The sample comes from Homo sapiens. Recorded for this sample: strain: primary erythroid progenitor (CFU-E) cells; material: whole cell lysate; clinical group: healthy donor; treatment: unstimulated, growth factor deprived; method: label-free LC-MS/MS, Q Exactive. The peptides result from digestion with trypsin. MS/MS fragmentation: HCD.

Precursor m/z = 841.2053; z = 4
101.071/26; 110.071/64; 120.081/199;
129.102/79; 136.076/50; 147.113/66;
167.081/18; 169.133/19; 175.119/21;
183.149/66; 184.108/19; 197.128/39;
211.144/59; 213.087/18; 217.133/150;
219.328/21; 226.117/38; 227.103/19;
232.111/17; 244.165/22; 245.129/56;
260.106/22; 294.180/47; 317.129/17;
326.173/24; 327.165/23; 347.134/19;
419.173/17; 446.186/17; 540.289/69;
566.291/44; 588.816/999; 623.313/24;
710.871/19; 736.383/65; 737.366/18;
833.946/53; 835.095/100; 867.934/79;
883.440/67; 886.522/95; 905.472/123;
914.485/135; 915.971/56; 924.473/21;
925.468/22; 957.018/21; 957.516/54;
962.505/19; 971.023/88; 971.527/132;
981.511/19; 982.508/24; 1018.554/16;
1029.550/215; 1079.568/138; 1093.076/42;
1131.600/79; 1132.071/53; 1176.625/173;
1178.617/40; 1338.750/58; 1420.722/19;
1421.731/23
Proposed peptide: DLLHSGPGKLPQTPLDTGIPFPPVFSTSSAGVK picked at isotope +1
Posterior probability: 90%
Modifications: none | Elemental formula: C154H242N38O46 | Calculated mass: 3359.7765 Da | Intensity explained: 71% | Cleavages seen: 12 of 32 | Protein match: Lysine-specific demethylase 3B (KDM3B, Q7LBC6) | Residues: 1295-1327 | Organism: Homo sapiens | Neutral mass: 3360.792 Da (M+1 peak) | Order taken from the database: D1-S5, P7-K9, P11-G18, P20-F21, S26-V32
Labelled peaks: 588.816 [y12^2]; 120.081 [Imm-F]; 1176.625 [y12]; 217.133 [int PF-28]; 1079.568 [y11]; 914.485 [b18^2]; 971.527 [b19^2 M+1]; 905.472 [b9]; 971.023 [b19^2]; 129.102 [y1-18]; 540.289 [y11^2]; 883.440 [y9]; 183.149 [int LP-28]; 147.113 [y1]; 736.383 [y8]; 110.071 [Imm-H]; 211.144 [int LP]; 245.129 [int PF]; 294.180 [int PPV]; 566.291 [b5]; 1093.076 [b21^2]; 197.128 [int PV]; 226.117 [int PQ]; 101.071 [Imm-Q]; 326.173 [int PLD]; 982.508 [y10]; 623.313 [b6]; 1421.731 [y14 M+1]; 327.165 [int PQT]; 169.133 [int PV-28]; 710.871 [y14^2]; 1420.722 [y14]; 962.505 [b19-17^2]; 1018.554 [b10]